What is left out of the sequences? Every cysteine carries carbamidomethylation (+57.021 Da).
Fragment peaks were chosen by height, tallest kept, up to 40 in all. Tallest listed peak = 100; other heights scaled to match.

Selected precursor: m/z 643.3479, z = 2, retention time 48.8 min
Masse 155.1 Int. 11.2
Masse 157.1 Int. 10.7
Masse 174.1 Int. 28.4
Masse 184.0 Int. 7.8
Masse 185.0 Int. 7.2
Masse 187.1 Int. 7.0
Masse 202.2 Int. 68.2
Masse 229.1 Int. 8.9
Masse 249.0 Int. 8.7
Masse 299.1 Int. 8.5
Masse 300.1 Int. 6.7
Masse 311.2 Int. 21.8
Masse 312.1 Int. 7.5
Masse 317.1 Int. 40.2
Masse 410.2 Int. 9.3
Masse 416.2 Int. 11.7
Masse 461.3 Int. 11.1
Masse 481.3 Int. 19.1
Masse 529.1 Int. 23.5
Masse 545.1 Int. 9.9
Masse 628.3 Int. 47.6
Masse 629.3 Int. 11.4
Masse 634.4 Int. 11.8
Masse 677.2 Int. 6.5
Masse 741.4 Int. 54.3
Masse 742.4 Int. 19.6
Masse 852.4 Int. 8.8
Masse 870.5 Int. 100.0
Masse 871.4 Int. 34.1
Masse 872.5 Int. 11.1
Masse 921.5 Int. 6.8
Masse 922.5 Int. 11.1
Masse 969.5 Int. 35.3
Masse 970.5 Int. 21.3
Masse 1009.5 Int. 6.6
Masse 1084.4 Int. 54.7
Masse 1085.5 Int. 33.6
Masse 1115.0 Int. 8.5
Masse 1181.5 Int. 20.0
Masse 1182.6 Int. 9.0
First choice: NSDVEIFAVGVK[Label:13C(6)15N(2)]
Probability: 99%
Alternatives: none in contention
Chemical formula: C51[13C]6H92N12[15N]2O19
Calculated mass: 1284.6805 Da
Bond coverage: 9 of 11
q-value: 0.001
Measured neutral mass: 1284.681 Da
Stretches of unproven order: N1-S2, G10-V11
Assignments:
m/z 870.5: y8
m/z 202.2: b2
m/z 1084.4: y10
m/z 741.4: y7
m/z 628.3: y6
m/z 317.1: b3
m/z 969.5: y9
m/z 871.4: y8 M+1
m/z 1085.5: y10 M+1
m/z 174.1: a2
m/z 311.2: y3
m/z 970.5: y9 M+1
m/z 742.4: y7 M+1
m/z 481.3: y5
m/z 634.4: p-H2O++
m/z 416.2: b4
m/z 629.3: y6 M+1
m/z 155.1: y1
m/z 545.1: b5
m/z 410.2: y4
m/z 852.4: y8-H2O
m/z 299.1: b3-H2O
m/z 184.0: b2-H2O

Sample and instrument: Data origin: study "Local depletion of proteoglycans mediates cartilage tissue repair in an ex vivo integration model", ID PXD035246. The sample was taken from Sus scrofa domesticus. Sample conditions: material: articular cartilage explant; medium: SILAC DMEM with 10% dialyzed FBS, heavy arginine and lysine. Digestion was done with trypsin. Spectra from Orbitrap Fusion Lumos, fragmentation method HCD. The fragment scans are low resolution (about ±0.5 m/z).